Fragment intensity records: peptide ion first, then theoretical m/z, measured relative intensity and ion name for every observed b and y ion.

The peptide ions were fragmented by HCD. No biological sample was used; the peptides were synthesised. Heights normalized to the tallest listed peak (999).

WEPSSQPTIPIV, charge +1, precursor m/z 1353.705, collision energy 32
> picco 316.1292 int. 284 (b2)
> picco 328.2231 int. 999 (y3)
> picco 413.1819 int. 62 (b3)
> picco 441.3072 int. 108 (y4)
> picco 500.2140 int. 37 (b4)
> picco 639.4076 int. 170 (y6)
> picco 715.3046 int. 288 (b6)
> picco 913.4050 int. 55 (b8)
> picco 1026.4891 int. 143 (b9)

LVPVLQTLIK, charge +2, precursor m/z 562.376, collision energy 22
> picco 147.1128 int. 6 (y1)
> picco 213.1598 int. 76 (b2)
> picco 260.1969 int. 2 (y2)
> picco 310.2125 int. 4 (b3)
> picco 456.2999 int. 999 (y8^2)
> picco 474.3286 int. 3 (y4)
> picco 505.8340 int. 4 (y9^2)
> picco 522.3650 int. 4 (b5)
> picco 602.3872 int. 6 (y5)
> picco 715.4713 int. 21 (y6)
> picco 814.5397 int. 5 (y7)
> picco 911.5924 int. 185 (y8)

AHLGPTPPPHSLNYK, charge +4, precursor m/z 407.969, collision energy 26
> picco 147.1128 int. 96 (y1)
> picco 209.1033 int. 178 (b2)
> picco 238.6344 int. 38 (b5^2)
> picco 289.1583 int. 72 (b6^2)
> picco 310.1761 int. 49 (y2)
> picco 322.1874 int. 68 (b3)
> picco 351.5223 int. 112 (y9^3)
> picco 379.2088 int. 425 (b4)
> picco 381.2007 int. 187 (y6^2)
> picco 386.2110 int. 36 (b8^2)
> picco 424.2191 int. 44 (y3)
> picco 429.7271 int. 266 (y7^2)
> picco 476.2616 int. 27 (b5)
> picco 478.2534 int. 999 (y8^2)
> picco 526.7798 int. 597 (y9^2)
> picco 537.3031 int. 27 (y4)
> picco 577.3036 int. 78 (y10^2)
> picco 577.3093 int. 78 (b6)
> picco 624.3351 int. 139 (y5)
> picco 761.3940 int. 68 (y6)
> picco 858.4468 int. 222 (y7)
> picco 955.4996 int. 118 (y8)

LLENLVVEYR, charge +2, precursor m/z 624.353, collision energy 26
> picco 175.1190 int. 44 (y1)
> picco 227.1754 int. 491 (b2)
> picco 338.1823 int. 179 (y2)
> picco 356.2180 int. 116 (b3)
> picco 389.7265 int. 7 (y6^2)
> picco 467.2249 int. 253 (y3)
> picco 470.2609 int. 170 (b4)
> picco 511.2693 int. 60 (y8^2)
> picco 566.2933 int. 693 (y4)
> picco 567.8113 int. 60 (y9^2)
> picco 583.3450 int. 186 (b5)
> picco 665.3617 int. 889 (y5)
> picco 682.4134 int. 71 (b6)
> picco 778.4457 int. 240 (y6)
> picco 781.4818 int. 18 (b7)
> picco 892.4887 int. 490 (y7)
> picco 910.5244 int. 9 (b8)
> picco 1021.5313 int. 999 (y8)
> picco 1073.5878 int. 6 (b9)
> picco 1134.6154 int. 103 (y9)

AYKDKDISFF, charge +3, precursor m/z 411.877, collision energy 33
> picco 166.0863 int. 999 (y1)
> picco 235.1077 int. 81 (b2)
> picco 313.1547 int. 47 (y2)
> picco 361.1794 int. 33 (b6^2)
> picco 363.2027 int. 28 (b3)
> picco 478.2296 int. 72 (b4)
> picco 606.3246 int. 36 (b5)
> picco 721.3515 int. 100 (b6)
> picco 834.4356 int. 101 (b7)
> picco 921.4677 int. 17 (b8)

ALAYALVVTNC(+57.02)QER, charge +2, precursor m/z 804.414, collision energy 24
> picco 175.1190 int. 130 (y1)
> picco 256.1656 int. 103 (b3)
> picco 419.2289 int. 113 (b4)
> picco 490.2660 int. 150 (b5)
> picco 603.3501 int. 320 (b6)
> picco 702.4185 int. 319 (b7)
> picco 706.2937 int. 286 (y5)
> picco 712.3536 int. 130 (y12^2)
> picco 807.3414 int. 648 (y6)
> picco 906.4098 int. 999 (y7)
> picco 1005.4782 int. 724 (y8)
> picco 1118.5623 int. 386 (y9)
> picco 1189.5994 int. 100 (y10)

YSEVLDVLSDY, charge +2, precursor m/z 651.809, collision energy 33
> picco 182.0812 int. 999 (y1)
> picco 251.1026 int. 176 (b2)
> picco 297.1081 int. 518 (y2)
> picco 380.1452 int. 158 (b3)
> picco 384.1401 int. 129 (y3)
> picco 479.2137 int. 199 (b4)
> picco 707.3246 int. 205 (b6)
> picco 806.3931 int. 102 (b7)